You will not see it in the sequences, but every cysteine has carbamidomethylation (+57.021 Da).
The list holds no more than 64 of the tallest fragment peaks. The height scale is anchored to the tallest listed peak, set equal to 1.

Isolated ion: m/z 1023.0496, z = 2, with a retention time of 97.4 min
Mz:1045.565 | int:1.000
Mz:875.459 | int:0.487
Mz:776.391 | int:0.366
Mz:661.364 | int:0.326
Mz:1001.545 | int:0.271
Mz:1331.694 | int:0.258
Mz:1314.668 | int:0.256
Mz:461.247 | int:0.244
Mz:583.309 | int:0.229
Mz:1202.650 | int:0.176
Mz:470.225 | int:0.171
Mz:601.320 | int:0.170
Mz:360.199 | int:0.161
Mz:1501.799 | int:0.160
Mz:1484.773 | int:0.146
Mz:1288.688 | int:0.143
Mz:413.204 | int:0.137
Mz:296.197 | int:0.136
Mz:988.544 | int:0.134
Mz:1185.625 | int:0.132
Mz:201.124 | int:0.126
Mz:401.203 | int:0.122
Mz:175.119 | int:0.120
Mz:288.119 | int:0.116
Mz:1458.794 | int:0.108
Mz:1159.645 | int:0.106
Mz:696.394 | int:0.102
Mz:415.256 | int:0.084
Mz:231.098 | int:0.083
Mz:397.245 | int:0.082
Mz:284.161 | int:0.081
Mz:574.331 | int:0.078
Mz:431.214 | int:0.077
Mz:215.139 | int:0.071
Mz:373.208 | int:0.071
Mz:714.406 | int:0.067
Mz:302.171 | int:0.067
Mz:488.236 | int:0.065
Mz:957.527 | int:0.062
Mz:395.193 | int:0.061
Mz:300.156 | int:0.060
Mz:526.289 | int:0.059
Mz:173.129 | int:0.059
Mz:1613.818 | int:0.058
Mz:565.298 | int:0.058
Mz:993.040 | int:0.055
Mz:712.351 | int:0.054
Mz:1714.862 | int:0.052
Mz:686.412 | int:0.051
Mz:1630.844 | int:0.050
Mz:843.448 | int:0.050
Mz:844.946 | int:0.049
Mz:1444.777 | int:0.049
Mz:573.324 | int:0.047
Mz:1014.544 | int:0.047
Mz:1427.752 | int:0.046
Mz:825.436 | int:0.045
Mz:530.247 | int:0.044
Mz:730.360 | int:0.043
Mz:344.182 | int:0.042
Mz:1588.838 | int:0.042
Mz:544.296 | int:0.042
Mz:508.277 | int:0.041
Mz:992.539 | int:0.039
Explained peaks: 173.129: a2; 175.119: y1; 201.124: b2; 215.139: internal IT; 231.098: internal TE; 284.161: internal SIT-H2O; 288.119: internal TEG; 296.197: b3-H2O; 300.156: internal EGI; 302.171: internal SIT; 344.182: internal ITE; 360.199: y3; 397.245: b4-H2O; 401.203: internal ITEG; 415.256: b4; 431.214: internal SITE; 461.247: y4; 526.289: b5-H2O; 544.296: b5; 573.324: a6; 574.331: y5; 583.309: b6-H2O; 601.320: b6; 661.364: y6; 686.412: a7; 696.394: b7-H2O; 714.406: b7; 776.391: y7; 825.436: b8-H2O; 843.448: b8; 875.459: y8; 988.544: y9; 1014.544: parent-NH3++; 1045.565: y10; 1185.625: y11-NH3; 1202.650: y11; 1314.668: y12-NH3; 1331.694: y12; 1427.752: y13-NH3; 1444.777: y13; 1484.773: y14-NH3; 1501.799: y14; 1613.818: y15-NH3; 1630.844: y15; 1714.862: y16-NH3
Sequence: ISITEGIER[Deamidated]GIVDSITGQR (confidence 99%)
Modifications: citrullination on R9
Theoretical neutral mass: 2044.0800 Da
Share of listed intensity explained: 80%
Bonds covered: 15 of 18
From protein: Desmoplakin (DSP, P15924)
Position in protein: 2631-2649
Measured neutral mass: 2044.085 Da

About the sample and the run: Source organism: Homo sapiens. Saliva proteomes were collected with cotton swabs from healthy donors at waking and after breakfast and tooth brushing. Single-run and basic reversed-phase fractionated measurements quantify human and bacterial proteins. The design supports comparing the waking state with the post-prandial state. Conditions of this sample: material: saliva; clinical group: healthy; fraction: 5. Cleaved with trypsin. Method used for fragmentation: HCD.